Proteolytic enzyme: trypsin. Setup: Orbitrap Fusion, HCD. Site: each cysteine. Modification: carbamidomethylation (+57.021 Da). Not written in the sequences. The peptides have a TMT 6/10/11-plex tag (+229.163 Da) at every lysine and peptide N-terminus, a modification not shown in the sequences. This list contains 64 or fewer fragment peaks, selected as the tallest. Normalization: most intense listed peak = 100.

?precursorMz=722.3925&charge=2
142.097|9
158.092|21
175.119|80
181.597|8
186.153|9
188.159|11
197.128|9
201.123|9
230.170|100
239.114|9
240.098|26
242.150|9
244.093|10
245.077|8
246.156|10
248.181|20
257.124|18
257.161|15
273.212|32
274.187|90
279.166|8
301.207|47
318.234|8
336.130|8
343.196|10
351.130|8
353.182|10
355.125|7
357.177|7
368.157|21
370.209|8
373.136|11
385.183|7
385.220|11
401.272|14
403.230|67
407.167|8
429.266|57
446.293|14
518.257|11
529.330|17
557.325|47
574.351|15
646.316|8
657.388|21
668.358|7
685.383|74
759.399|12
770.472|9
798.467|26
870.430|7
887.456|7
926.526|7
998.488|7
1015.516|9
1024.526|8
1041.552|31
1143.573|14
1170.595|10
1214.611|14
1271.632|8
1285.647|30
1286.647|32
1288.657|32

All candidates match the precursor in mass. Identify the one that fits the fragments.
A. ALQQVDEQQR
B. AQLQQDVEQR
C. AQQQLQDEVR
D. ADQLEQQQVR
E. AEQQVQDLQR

Option: C; peptide: AQQQLQDEVR. Match counts for b and y ions: 3 for A, 7 for B, 17 for C, 6 for D and 3 for E.

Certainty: 99%
Ion assignments:
- y1-NH3, 158.092
- y1, 175.119
- intact tag, 230.170
- internal-QL, 242.150
- internal-QD, 244.093
- internal-DE, 245.077
- internal-QQ, 257.124
- y2-NH3, 257.161
- a1, 273.212
- y2, 274.187
- b1, 301.207
- internal-QDE-H2O, 355.125
- internal-LQD, 357.177
- internal-QQL, 370.209
- internal-QDE, 373.136
- internal-QQQ, 385.183
- y3-H2O, 385.220
- a2, 401.272
- y3, 403.230
- b2, 429.266
- y4, 518.257
- a3, 529.330
- b3, 557.325
- y5, 646.316
- a4, 657.388
- b4-NH3, 668.358
- b4, 685.383
- y6, 759.399
- a5, 770.472
- b5, 798.467
- y7-NH3, 870.430
- y7, 887.456
- b6, 926.526
- y8-NH3, 998.488
- y8, 1015.516
- b7-NH3, 1024.526
- b7, 1041.552
- y9, 1143.573
- b8, 1170.595